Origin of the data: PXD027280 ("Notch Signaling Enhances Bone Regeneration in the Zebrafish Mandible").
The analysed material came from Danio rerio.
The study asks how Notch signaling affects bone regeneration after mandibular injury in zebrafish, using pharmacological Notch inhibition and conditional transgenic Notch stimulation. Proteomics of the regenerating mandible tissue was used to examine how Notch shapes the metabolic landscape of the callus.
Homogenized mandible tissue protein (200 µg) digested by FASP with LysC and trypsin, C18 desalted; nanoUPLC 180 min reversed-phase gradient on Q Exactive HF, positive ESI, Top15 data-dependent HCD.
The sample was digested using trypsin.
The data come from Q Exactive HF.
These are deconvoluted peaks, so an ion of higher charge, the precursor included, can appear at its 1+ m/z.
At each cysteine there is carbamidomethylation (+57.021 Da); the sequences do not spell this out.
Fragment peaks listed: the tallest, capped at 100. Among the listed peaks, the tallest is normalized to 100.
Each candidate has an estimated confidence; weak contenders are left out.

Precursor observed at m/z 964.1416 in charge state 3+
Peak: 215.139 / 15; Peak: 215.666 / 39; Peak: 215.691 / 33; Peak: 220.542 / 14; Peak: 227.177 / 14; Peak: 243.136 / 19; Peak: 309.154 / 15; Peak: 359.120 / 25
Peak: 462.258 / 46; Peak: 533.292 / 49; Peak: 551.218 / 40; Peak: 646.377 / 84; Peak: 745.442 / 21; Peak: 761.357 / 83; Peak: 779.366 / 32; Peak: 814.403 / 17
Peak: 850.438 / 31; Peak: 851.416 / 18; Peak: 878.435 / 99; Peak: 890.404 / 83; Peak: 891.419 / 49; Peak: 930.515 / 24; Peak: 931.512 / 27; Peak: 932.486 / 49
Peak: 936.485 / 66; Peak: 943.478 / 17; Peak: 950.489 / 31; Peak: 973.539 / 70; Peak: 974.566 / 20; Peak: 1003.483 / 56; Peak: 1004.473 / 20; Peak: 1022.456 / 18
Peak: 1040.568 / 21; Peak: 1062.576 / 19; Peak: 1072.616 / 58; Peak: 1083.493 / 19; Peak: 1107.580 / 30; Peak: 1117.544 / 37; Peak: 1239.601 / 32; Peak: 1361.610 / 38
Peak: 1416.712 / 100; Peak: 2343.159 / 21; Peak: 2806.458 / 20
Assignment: SHDPNPIEINDEIDNDVDLVLASVEK
Match confidence: 90%
Runners-up: none in contention
Theoretical neutral mass: 2889.3880 Da | Precursor mass error: +5.2 ppm | Bonds covered: 13 of 25 | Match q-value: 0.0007 | Observed mass: 2889.403 Da | Order taken from the database: S1-N5, P6-I7, D11-E12, D14-D16, D18-L19, S23-K26
Annotation: int IE-CO (215.14) | int IE (243.14) | int PNP (309.15) | int NDE (359.12) | y4 (462.26) | y5 (533.29) | b5 (551.22) | y6 (646.38) | y7 (745.44) | b7 (761.36) | y16-H2O++ (878.44) | b8 (890.40) | y9 (973.54) | b9 (1003.48) | y10 (1072.62) | b10 (1117.54) | b12 (1361.61) | y13 (1416.71)